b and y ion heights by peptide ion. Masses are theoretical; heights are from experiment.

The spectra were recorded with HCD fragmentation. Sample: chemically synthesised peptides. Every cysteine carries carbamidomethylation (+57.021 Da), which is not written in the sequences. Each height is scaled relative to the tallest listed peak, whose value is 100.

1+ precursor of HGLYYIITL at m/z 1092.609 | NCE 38
[195.088, 100] b2
[233.150, 2] y2
[308.172, 89] b3
[471.235, 57] b4
[634.298, 49] b5
[747.382, 15] b6
[860.466, 1] b7

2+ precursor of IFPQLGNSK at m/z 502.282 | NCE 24
[147.113, 1] y1
[234.145, 1] y2
[261.160, 15] b2
[323.680, 1] y6^2+
[348.188, 1] y3
[358.213, 1] b3
[372.206, 100] y7^2+
[405.209, 2] y4
[445.740, 7] y8^2+
[486.271, 1] b4
[518.293, 4] y5
[599.355, 1] b5
[646.352, 2] y6
[743.405, 58] y7
[890.473, 2] y8

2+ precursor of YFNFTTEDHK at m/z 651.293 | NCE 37
[147.113, 11] y1
[284.172, 100] y2
[311.139, 49] b2
[365.672, 1] y6^2+
[399.199, 27] y3
[425.182, 23] b3
[439.206, 2] y7^2+
[496.228, 1] y8^2+
[528.241, 15] y4
[569.762, 1] y9^2+
[572.250, 2] b4
[629.289, 38] y5
[730.337, 52] y6
[877.405, 35] y7
[903.388, 1] b7
[991.448, 46] y8
[1138.516, 9] y9

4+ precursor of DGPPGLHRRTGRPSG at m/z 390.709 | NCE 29
[173.056, 3] b2
[398.559, 6] y11^3+
[430.909, 100] y12^3+
[463.260, 39] y13^3+
[482.268, 12] y14^3+
[597.334, 1] y11^2+
[645.861, 3] y12^2+

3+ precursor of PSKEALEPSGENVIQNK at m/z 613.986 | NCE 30
[147.113, 36] y1
[157.097, 15] b3^2+
[185.092, 21] b2
[261.156, 27] y2
[301.187, 8] y5^2+
[389.214, 23] y3
[502.298, 62] y4
[543.283, 100] y10^2+
[601.367, 18] y5
[715.410, 33] y6
[755.393, 23] b7
[828.434, 9] y15^2+
[901.474, 24] y8
[988.506, 25] y9
[1085.559, 22] y10

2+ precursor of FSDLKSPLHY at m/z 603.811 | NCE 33
[182.081, 8] y1
[235.108, 24] b2
[319.140, 100] y2
[350.135, 83] b3
[372.706, 8] y6^2+
[388.203, 3] b7^2+
[429.248, 13] y7^2+
[432.224, 7] y3
[463.219, 13] b4
[486.761, 12] y8^2+
[513.274, 14] b9^2+
[529.277, 46] y4
[530.277, 38] y9^2+
[591.314, 7] b5
[616.309, 72] y5
[678.346, 18] b6
[744.404, 50] y6
[775.398, 7] b7
[857.488, 19] y7
[888.483, 55] b8
[972.515, 25] y8
[1025.542, 4] b9
[1059.547, 20] y9

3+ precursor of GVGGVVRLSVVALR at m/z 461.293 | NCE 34
[157.097, 8] b2
[175.119, 6] y1
[214.119, 3] b3
[229.658, 1] y4^2+
[271.140, 1] b4
[288.203, 1] y2
[313.193, 1] b7^2+
[359.240, 2] y3
[370.208, 1] b5
[413.251, 1] b9^2+
[457.301, 1] y8^2+
[458.309, 3] y4
[506.835, 6] y9^2+
[556.369, 3] y10^2+
[557.377, 1] y5
[584.880, 7] y11^2+
[604.380, 1] b13^2+
[613.391, 100] y12^2+
[625.378, 1] b7
[644.409, 2] y6
[662.925, 1] y13^2+
[738.462, 1] b8
[757.493, 2] y7
[825.494, 1] b9
[924.562, 1] b10

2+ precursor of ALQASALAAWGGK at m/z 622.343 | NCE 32
[147.113, 6] y1
[185.128, 56] b2
[204.134, 13] y2
[261.156, 45] y3
[313.187, 65] b3
[351.700, 3] y7^2+
[384.224, 17] b4
[447.235, 65] y4
[471.256, 6] b5
[518.272, 51] y5
[530.283, 3] y11^2+
[542.293, 7] b6
[589.309, 81] y6
[655.377, 2] b7
[702.393, 51] y7
[726.414, 2] b8
[773.430, 46] y8
[860.462, 96] y9
[931.500, 100] y10
[1059.558, 25] y11

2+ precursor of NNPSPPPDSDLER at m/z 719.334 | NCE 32
[175.119, 3] y1
[229.093, 22] b2
[304.162, 1] y2
[326.146, 6] b3
[413.178, 4] b4
[416.196, 5] y7^2+
[417.246, 7] y3
[464.722, 32] y8^2+
[510.231, 1] b5
[513.249, 100] y9^2+
[532.273, 1] y4
[556.765, 2] y10^2+
[605.291, 4] y11^2+
[619.305, 11] y5
[662.312, 1] y12^2+
[734.332, 2] y6
[831.384, 15] y7
[928.437, 24] y8
[1025.490, 64] y9
[1112.522, 9] y10
[1209.575, 17] y11

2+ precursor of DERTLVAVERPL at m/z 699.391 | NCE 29
[132.102, 1] y1
[229.155, 7] y2
[245.077, 2] b2
[385.256, 3] y3
[393.211, 1] b7^2+
[401.178, 3] b3
[442.745, 1] b8^2+
[502.226, 1] b4
[514.298, 1] y4
[577.356, 11] y10^2+
[585.317, 24] b10^2+
[613.367, 2] y5
[615.310, 1] b5
[633.844, 1] b11^2+
[641.878, 100] y11^2+
[684.404, 6] y6
[714.378, 2] b6
[783.472, 4] y7
[785.415, 2] b7
[884.484, 2] b8
[896.556, 2] y8
[997.604, 4] y9
[1013.526, 3] b9
[1169.627, 1] b10

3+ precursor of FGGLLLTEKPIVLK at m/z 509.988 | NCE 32
[147.113, 38] y1
[205.097, 44] b2
[260.197, 34] y2
[262.119, 24] b3
[285.205, 4] y5^2+
[349.252, 2] y6^2+
[359.265, 12] y3
[375.203, 8] b4
[413.773, 1] y7^2+
[464.297, 21] y8^2+
[472.349, 1] y4
[488.287, 7] b5
[520.839, 38] y9^2+
[569.402, 52] y5
[577.381, 40] y10^2+
[585.350, 2] b11^2+
[601.371, 2] b6
[633.923, 9] y11^2+
[662.434, 34] y12^2+
[690.945, 100] y13^2+
[697.497, 23] y6
[826.540, 24] y7
[927.587, 81] y8
[1040.671, 47] y9
[1153.755, 9] y10
[1169.693, 1] b11
[1268.761, 1] b12

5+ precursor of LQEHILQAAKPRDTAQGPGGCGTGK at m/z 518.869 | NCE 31
[147.113, 8] y1
[181.605, 1] y4^2+
[204.134, 19] y2
[242.150, 20] b2
[261.621, 10] y5^2+
[290.131, 6] y6^2+
[305.182, 12] y3
[311.171, 3] b5^2+
[362.203, 51] y4
[367.169, 73] y8^2+
[367.713, 1] b6^2+
[371.193, 5] b3
[395.679, 15] y9^2+
[431.743, 13] b7^2+
[467.261, 12] b8^2+
[502.780, 6] b9^2+
[508.251, 13] b4
[522.234, 23] y5
[534.630, 4] b14^3+
[558.309, 22] b15^3+
[579.255, 36] y6
[600.995, 20] b16^3+
[620.003, 80] b17^3+
[621.336, 17] b5
[636.277, 100] y7
[657.334, 2] y20^3+
[671.361, 11] b19^3+
[690.368, 5] b20^3+
[729.841, 3] y15^2+
[733.330, 19] y8
[734.420, 6] b6
[790.351, 15] y9
[836.960, 10] b15^2+
[862.478, 5] b7
[900.989, 3] b16^2+
[929.500, 5] b17^2+
[933.515, 5] b8
[1004.552, 8] b9